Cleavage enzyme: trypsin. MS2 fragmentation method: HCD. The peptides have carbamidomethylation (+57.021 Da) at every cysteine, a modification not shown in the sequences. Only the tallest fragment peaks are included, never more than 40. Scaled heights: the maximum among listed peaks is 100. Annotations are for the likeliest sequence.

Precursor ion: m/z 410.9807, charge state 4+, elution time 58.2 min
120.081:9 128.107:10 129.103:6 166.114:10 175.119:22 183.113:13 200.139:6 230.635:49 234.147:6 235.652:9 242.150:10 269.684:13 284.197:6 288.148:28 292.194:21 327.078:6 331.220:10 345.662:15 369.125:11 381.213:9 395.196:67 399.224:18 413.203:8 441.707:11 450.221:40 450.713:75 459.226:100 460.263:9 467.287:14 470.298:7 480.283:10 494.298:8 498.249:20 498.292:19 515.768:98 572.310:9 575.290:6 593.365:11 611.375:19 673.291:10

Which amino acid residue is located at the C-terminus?
R (arginine).

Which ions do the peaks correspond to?
y(1) +R at 175.119 | y(2) +R at 331.220 | y(2)++ at 166.114 | y(3) +E at 460.263 | y(3)++ at 230.635 | y(4) +D at 575.290 | y(4)++ at 288.148 | y(5)++ +D at 345.662 | y(6)++ +V at 395.196 | y(7)++ +Q at 459.226 | y(8)++ +L at 515.768 | y(9)++ +L at 572.310 | b(2) +(+42.01)-LK at 284.197 | b(3) +D at 399.224 | b(4) +V at 498.292 | b(5) +L at 611.375 | y(5)-NH3 at 673.291 | y(7)-H2O++ at 450.221 | y(7)-NH3++ at 450.713 | b(3)-H2O at 381.213 | b(4)-H2O at 480.283 | b(5)-H2O at 593.365 | b(8)-H2O++ at 467.287 | a(1) at 128.107 | a(4) at 470.298 | internal-LQ at 242.150

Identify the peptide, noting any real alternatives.
(+42.01)-LKDVLLQVDDERR
Conf.: 99%

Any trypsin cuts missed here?
missed=2; after K2 and R12.

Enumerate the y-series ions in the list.
y1, y2, y3, y4, y5, y6, y7, y8 and y9.

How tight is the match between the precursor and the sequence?
theoretical_mz=410.9796; error=+2.7 ppm.